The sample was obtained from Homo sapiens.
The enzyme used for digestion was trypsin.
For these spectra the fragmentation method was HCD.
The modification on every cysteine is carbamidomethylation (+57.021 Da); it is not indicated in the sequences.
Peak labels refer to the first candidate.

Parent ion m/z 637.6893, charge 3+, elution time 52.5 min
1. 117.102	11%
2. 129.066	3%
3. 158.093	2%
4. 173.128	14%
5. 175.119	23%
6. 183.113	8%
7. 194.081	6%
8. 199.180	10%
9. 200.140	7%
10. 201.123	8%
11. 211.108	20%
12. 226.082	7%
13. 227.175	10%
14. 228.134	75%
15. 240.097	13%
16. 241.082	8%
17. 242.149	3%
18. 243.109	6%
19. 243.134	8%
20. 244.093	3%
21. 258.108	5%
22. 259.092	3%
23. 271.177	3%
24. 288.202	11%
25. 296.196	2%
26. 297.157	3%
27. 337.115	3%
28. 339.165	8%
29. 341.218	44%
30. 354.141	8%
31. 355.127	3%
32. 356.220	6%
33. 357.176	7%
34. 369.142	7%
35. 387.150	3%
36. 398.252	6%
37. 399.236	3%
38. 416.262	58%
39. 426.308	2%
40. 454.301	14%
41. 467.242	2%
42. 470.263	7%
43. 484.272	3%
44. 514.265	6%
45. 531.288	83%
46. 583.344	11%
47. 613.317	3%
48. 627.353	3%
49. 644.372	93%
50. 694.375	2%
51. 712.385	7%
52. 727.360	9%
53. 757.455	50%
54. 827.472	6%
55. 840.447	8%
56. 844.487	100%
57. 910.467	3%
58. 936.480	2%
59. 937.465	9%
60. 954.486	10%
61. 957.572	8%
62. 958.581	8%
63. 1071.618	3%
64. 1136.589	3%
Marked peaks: 175.119 (y1) | 288.202 (y2) | 416.262 (y3) | 531.288 (y4) | 644.372 (y5) | 757.455 (y6) | 844.487 (y7) | 957.572 (y8) | 1071.618 (y9) | 228.134 (b2) | 341.218 (b3) | 454.301 (b4) | 583.344 (b5) | 712.385 (b6) | 840.447 (b7) | 954.486 (b8) | 158.093 (y1-NH3) | 271.177 (y2-NH3) | 398.252 (y3-H2O) | 399.236 (y3-NH3) | 514.265 (y4-NH3) | 211.108 (b2-NH3) | 694.375 (b6-H2O) | 936.480 (b8-H2O) | 937.465 (b8-NH3) | 1136.589 (b10-H2O) | 200.140 (a2) | 426.308 (a4) | 173.128 (int(LS-CO)) | 183.113 (int(LS-H2O)) | 199.180 (int(LL-CO)) | 201.123 (int(LS)) | 227.175 (int(LL)) | 240.097 (int(EQ-H2O)) | 241.082 (int(EE-H2O)) | 242.149 (int(QL)) | 243.109 (int(QN)) | 243.134 (int(LE)) | 244.093 (int(DQ)) | 258.108 (int(EQ)) | 259.092 (int(EE)) | 356.220 (int(LLE)) | 357.176 (int(LDQ)) | 369.142 (int(EEQ-H2O)) | 387.150 (int(EEQ)) | 470.263 (int(LLDQ)) | 484.272 (int(QLLE)) | 958.581 (y8 iso1)
Interpretation: VQLLEEQNLSLLDQLR
Match probability: 99%
PTMs: none
Elemental formula: C83H143N23O28
Precursor error: -0.6 ppm
Observed mass: 1910.046 Da
Residues the ladder does not order: V1-Q2